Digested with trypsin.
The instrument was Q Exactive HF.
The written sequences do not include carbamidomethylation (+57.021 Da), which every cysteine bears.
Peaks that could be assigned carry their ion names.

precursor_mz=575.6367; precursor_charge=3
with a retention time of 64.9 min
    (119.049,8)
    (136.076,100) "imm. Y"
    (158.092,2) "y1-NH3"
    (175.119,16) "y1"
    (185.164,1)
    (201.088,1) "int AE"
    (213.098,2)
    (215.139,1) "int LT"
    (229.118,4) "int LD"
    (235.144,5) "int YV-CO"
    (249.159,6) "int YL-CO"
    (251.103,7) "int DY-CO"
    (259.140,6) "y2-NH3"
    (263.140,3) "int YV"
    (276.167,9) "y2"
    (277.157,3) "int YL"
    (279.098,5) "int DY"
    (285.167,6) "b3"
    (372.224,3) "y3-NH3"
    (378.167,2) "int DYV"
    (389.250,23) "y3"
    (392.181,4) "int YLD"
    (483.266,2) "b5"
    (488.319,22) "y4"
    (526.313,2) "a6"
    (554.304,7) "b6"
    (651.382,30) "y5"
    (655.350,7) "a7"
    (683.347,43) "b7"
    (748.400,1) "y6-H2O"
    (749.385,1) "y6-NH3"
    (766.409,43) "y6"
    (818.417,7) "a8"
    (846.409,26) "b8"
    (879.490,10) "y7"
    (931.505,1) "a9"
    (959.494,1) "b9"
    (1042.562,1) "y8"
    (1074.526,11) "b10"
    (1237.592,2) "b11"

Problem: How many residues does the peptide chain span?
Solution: A total of 15 residues.

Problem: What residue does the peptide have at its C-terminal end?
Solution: R, arginine.

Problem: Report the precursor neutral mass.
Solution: Take the m/z, subtract 1.00728, multiply what remains by 3, and you get 1723.888 Da.

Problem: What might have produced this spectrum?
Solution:
#1 AGRPTAEYLDYVLTR (near certain, 99%)

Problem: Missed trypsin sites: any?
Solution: Missed cleavages: none.

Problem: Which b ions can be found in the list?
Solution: b3, b5, b6, b7, b8, b9, b10 and b11.